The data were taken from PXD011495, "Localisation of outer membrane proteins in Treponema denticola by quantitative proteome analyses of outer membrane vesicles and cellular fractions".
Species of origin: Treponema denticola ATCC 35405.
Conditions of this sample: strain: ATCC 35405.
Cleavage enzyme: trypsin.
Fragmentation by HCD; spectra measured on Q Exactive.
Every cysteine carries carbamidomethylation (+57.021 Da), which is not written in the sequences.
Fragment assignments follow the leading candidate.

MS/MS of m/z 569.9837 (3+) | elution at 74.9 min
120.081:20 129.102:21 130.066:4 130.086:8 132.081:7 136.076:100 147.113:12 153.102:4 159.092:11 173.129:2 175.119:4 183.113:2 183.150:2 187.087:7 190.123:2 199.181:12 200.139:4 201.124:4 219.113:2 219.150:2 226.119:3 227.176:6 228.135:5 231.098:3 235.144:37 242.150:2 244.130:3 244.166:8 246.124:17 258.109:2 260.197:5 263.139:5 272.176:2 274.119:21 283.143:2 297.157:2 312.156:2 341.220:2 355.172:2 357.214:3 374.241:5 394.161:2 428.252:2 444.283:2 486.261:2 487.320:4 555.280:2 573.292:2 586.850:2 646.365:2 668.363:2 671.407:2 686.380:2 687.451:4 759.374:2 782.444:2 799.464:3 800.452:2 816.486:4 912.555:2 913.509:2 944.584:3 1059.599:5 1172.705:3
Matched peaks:
ion	m/z
y1 +K	147.11
y2 +I	260.20
y3 +N	374.24
y4 +L	487.32
y4^2	244.17
y6 +SL	687.45
y7 +E	816.49
y8 +K	944.58
y9 +D	1059.60
y10 +I	1172.71
y10^2	586.85
b2 +YV	263.14
y1-18	129.10
y1-17	130.09
y3-17	357.21
y7-17	799.46
a2	235.14
internal SL-28	173.13
internal SL-18	183.11
internal LL-28	199.18
internal LN-28	200.14
internal SL	201.12
internal LL	227.18
internal LN	228.14
internal DK	244.13
internal SW-28	246.12
internal SW	274.12
internal LLN	341.22
internal SLLN	428.25
internal IDKE	486.26
imm. Y	136.08
imm. W	159.09
Best candidate: YVSWIDKESLLNIK - near certain
Monoisotopic mass: 1706.9243 Da
Error: +2.9 ppm
Matched intensity: 77%
Backbone bonds with an ion: 10 of 13
From protein: Uncharacterized protein TP-0789 domain-containing protein (TDE_2009, Q73L56)
Position in protein: 177-190
Protein's organism: Treponema denticola
Neutral mass: 1706.929 Da